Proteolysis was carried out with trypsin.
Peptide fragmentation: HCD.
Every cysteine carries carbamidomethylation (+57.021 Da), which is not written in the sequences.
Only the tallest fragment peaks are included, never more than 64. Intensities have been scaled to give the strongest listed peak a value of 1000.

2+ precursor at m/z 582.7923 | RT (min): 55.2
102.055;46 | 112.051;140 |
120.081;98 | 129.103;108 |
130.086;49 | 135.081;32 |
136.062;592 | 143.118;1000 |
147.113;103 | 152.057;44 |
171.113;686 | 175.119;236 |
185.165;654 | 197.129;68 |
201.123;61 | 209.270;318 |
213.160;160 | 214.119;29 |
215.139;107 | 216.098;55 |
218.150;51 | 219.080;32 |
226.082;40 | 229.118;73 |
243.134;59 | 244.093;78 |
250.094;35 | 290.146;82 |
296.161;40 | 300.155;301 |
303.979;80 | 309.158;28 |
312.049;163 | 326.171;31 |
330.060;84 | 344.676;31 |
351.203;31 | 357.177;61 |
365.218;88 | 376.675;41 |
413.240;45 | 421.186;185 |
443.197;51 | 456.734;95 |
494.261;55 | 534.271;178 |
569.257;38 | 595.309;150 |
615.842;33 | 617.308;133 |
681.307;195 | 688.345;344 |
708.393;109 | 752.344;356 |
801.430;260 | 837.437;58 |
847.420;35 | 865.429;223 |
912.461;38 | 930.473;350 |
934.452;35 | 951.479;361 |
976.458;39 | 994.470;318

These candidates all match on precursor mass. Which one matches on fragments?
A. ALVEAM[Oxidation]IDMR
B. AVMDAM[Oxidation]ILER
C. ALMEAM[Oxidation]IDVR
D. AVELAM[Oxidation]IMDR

Option D.

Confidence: 0.99
Peak identities:
imm E 102.06
a2 143.12
b2 171.11
y1 175.12
internal VE-CO 201.12
internal EL-CO 215.14
internal AM[Oxidation] 219.08
internal VE 229.12
internal EL 243.13
y2 290.15
b3 300.16
y6-CH4SO++ 344.68
y6++ 376.68
b4 413.24
y3 421.19
y4 534.27
y5-CH4SO 617.31
y5 681.31
y6-CH4SO 688.35
y6 752.34
y7-CH4SO 801.43
y7-H2O 847.42
y7 865.43
y8-CH4SO 930.47
y8-H2O 976.46
y8 994.47